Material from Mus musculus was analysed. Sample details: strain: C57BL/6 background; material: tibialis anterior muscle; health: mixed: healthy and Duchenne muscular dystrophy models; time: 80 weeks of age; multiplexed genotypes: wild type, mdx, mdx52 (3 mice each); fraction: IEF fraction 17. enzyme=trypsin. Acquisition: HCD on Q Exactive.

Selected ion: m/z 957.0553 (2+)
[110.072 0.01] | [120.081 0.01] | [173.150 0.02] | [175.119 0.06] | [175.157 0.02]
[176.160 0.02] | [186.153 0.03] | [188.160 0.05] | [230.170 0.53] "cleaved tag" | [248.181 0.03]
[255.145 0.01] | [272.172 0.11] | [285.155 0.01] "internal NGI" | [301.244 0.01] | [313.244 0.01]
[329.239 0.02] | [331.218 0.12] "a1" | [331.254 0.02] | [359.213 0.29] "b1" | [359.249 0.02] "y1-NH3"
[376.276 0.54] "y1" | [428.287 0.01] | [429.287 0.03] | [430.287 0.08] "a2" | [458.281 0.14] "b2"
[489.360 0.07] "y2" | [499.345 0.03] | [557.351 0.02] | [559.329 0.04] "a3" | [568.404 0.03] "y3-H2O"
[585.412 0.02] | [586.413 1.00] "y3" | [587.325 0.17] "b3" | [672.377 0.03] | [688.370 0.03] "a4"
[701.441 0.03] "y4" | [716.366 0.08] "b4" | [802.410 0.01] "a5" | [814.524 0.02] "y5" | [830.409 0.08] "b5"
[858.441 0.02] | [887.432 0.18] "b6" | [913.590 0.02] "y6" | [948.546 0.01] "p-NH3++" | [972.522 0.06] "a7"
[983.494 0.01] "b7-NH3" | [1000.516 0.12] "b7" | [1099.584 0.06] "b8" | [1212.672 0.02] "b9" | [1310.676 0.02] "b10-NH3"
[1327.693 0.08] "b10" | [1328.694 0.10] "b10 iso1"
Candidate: (+229.16)-EVEENGIVLDPLK(+229.16)
How sure: 0.99
Molecular formula: C80[13C]8H147N17[15N]2O27
Monoisotopic mass: 1912.0923 Da
Precursor error: +2.0 ppm
Backbone bonds with an ion: 12 of 12
Source protein: Ceramide transfer protein (Cert1, Q9EQG9)
Measured neutral mass: 1912.096 Da
Residues whose order the peaks leave open: none